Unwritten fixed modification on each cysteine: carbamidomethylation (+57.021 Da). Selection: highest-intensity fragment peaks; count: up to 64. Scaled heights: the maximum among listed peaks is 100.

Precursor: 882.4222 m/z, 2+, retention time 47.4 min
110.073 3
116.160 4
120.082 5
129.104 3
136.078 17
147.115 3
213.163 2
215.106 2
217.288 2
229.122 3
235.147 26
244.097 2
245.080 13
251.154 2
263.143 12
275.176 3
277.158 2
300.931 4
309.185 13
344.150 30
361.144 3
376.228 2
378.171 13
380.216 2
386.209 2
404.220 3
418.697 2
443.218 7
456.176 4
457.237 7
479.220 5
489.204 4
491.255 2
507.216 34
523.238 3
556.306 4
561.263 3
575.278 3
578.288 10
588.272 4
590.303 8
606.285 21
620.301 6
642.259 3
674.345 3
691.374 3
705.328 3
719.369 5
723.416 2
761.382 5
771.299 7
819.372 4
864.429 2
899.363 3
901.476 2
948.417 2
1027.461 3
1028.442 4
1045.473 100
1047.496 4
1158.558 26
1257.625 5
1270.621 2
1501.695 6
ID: YVDEVIPENDWEQK
Match probability: 99%
Formula: C79H114N18O28
Precursor error: +14.1 ppm
Matched intensity: 83%
Bond coverage: 12 of 13
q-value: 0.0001
Protein's organism: Brochothrix thermosphacta
Observed mass: 1762.830 Da
Residues whose order the peaks leave open: Y1-V2
Assigned peaks: 1045.473: y8, 507.216: b4, 344.150: VDE internal, 1158.558: y9, 235.147: a2, 606.285: b5, 136.078: immonium Y, 378.171: b3, 245.080: DE internal, 263.143: b2, 578.288: a5, 590.303: y4, 443.218: VDEV internal, 771.299: PENDWE internal, 457.237: DEVI internal, 1501.695: y12, 479.220: a4, 1257.625: y10, 719.369: b6, 819.372: y6, 1028.442: y8-NH3, 588.272: b5-H2O, 489.204: b4-H2O, 456.176: PEND internal, 129.104: y1-H2O, 691.374: a6, 147.115: y1, 523.238: y8^2, 404.220: y3, 1027.461: y8-H2O, 705.328: y5, 229.122: EV internal, 275.176: y2, 642.259: PENDW internal, 948.417: y7, 386.209: y3-H2O, 213.163: VI internal, 215.106: VD internal, 244.097: EN internal

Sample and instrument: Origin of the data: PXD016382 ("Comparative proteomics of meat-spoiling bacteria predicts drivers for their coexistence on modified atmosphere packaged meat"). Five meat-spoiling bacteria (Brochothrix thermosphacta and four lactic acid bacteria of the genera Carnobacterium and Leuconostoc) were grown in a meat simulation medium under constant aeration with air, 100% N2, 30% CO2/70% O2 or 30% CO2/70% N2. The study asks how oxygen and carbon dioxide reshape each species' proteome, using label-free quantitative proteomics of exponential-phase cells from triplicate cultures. The sample: material: bacterial cells; medium: meat simulation medium; time: exponential growth phase. Proteins were subjected to digestion with trypsin. These are HCD spectra acquired on Q Exactive HF-X.